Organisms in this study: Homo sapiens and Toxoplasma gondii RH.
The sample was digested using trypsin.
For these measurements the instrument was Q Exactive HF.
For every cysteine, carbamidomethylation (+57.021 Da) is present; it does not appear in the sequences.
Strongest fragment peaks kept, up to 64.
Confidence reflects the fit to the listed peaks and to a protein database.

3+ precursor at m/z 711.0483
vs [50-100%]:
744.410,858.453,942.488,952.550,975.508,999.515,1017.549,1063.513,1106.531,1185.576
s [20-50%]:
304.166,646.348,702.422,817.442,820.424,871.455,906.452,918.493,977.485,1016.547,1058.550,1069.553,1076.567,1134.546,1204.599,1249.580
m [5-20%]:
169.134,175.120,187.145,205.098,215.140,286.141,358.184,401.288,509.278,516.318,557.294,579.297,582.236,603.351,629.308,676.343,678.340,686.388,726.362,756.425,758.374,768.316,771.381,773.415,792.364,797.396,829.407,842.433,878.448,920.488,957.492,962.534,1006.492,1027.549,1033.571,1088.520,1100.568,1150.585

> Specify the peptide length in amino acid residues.
Number of residues: 20.

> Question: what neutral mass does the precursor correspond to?
2130.123 Da [(m/z − 1.00728) × 3].

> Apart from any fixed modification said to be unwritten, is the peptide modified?
The answer is no.

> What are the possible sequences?
ATNVKDEIALTGTDVELVSR [very strong]

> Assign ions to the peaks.
175.120 is y1, 603.351 is y5, 702.422 is y6, 758.374 is b7, 817.442 is y7, 820.424 is b16-H2O^2, 829.407 is b16^2, 871.455 is b8, 918.493 is y8, 942.488 is b9, 957.492 is y9-H2O, 975.508 is y9, 1058.550 is y10-H2O, 1076.567 is y10

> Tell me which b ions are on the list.
b7, b8, b9 and b16.

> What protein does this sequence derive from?
60S ribosomal protein L9, putative (BN1205_032480, B9PT01, Toxoplasma gondii), residues 136 to 155.

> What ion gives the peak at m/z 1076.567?
Peak m/z 1076.567 -> y10: the last 10 residues (TGTDVELVSR), charge 1+.

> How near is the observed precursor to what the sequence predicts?
Since the calculated m/z is 711.0462, the error works out to +2.9 ppm.